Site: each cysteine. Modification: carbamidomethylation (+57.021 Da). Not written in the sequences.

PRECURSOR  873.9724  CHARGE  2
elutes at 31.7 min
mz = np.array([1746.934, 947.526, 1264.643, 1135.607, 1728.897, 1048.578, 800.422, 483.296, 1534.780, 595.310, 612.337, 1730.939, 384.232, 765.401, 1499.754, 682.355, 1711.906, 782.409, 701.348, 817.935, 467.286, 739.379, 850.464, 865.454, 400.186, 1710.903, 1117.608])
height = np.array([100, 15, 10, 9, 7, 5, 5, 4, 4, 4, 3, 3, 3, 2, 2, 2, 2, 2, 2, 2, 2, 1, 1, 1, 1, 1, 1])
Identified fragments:
m/z 850.464: y(8)+
m/z 947.526: y(9)+
m/z 1048.578: y(10)+
m/z 1135.607: y(11)+
m/z 1264.643: y(12)+
m/z 682.355: y(13)++
m/z 739.379: y(14)++
m/z 1534.780: y(15)+
m/z 483.296: b(5)+
m/z 612.337: b(6)+
m/z 800.422: b(8)+
m/z 1117.608: y(11)-H2O+
m/z 595.310: b(6)-NH3+
m/z 782.409: b(8)-H2O+
m/z 865.454: precursor-NH3++
m/z 1746.934: precursor+
m/z 400.186: internal-GNVE
Leading candidate: LVGNVESTPN(deam)VAAYLAK (90%)
Precursor mass error: +5.9 ppm; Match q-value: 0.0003; Order not fixed by the main ion series: L1-V2, N10-K17

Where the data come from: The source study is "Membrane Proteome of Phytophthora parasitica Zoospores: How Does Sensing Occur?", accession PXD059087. Organism(s): Phytophthora nicotianae. Sample details: material: zoospore flagella membrane fraction; time: zoospore stage; medium: V8 liquid medium, then 2% water agar for 7 days, zoospores released in water; extract: membrane-enriched (Mem-PER), SDS-PAGE gel band in-gel tryptic digest. Proteins were cut into peptides with trypsin. Note that the instrument was timsTOF Pro.